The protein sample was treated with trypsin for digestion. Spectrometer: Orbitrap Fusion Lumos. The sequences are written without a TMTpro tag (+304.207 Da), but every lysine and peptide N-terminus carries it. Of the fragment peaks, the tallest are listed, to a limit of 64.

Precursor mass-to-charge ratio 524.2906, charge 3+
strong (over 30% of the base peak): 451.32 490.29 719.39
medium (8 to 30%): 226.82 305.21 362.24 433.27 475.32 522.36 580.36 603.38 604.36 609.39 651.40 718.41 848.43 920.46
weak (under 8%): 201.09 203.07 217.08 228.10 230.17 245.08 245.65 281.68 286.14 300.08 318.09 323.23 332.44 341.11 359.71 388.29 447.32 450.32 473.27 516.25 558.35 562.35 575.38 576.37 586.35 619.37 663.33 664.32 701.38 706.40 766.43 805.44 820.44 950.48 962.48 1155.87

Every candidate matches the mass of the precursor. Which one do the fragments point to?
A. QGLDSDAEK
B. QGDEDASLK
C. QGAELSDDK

A.

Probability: 99%
Peak labels:
- 201.09: int. AE
- 203.07: int. DS
- 281.68: y2-H2O^2+
- 286.14: int. GLD
- 300.08: int. DSD-H2O
- 305.21: whole tag
- 318.09: int. DSD
- 433.27: b1
- 451.32: y1
- 473.27: b2-NH3
- 490.29: b2
- 562.35: y2-H2O
- 575.38: a3
- 580.36: y2
- 586.35: b3-NH3
- 603.38: b3
- 651.40: y3
- 701.38: b4-NH3
- 718.41: b4
- 766.43: y4
- 805.44: b5
- 920.46: b6